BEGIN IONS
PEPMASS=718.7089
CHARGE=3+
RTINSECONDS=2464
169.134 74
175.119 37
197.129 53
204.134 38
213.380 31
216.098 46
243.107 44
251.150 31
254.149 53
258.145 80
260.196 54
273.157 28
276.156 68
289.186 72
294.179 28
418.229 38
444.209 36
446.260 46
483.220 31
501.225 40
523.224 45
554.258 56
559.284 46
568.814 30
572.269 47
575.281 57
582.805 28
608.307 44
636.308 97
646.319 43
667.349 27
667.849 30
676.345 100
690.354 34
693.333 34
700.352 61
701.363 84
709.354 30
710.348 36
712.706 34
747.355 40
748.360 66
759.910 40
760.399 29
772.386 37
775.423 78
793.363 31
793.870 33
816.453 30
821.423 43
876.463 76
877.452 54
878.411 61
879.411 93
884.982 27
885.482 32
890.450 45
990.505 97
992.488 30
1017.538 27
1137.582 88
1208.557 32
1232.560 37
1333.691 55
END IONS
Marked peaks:
ion	m/z
y2	276.156
y4	446.260
y6	676.345
y7	775.423
y8	876.463
y9	990.505
y10	1137.582
y12	1333.691
y12++	667.349
y14++	759.910
y15++	816.453
y16++	884.982
b3	243.107
b5	523.224
b6	636.308
b7	693.333
b8	821.423
b10	1017.538
b11++	582.805
b13++	690.354
b17++	890.450
y2-H2O	258.145
precursor-H2O+++	712.706
internal PV-CO	169.134
internal PV	197.129
internal NT	216.098
internal HL	251.150
internal PVFNT	559.284
y12++ M+1	667.849
y16++ M+1	885.482
Ranked matches:
1. GGQE[+14.0157]HLGKPVFNTVTEAVEK	90%
Monoisotopic mass: 2153.1117 Da
Share of listed intensity explained: 51%
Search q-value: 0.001
Protein: Succinate--CoA ligase [ADP-forming] subunit alpha (sucD, A0A1H4RTW8)
Observed mass: 2153.105 Da
Residues the ladder does not order: G1-Q3, P9-V10, T15-E16, E19-K20

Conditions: The biological material was derived from Maribacter sp. MAR_2009_72. Conditions of this sample: strain: MAR_2009_72 (DSM 29384); material: cells; medium: HaHa_100V with 0.3 g/L casamino acids; treatment: galactose; dose: 2 g/L; time: harvest at OD600 0.25. Protease: trypsin. Run on Q Exactive HF, fragmented with HCD.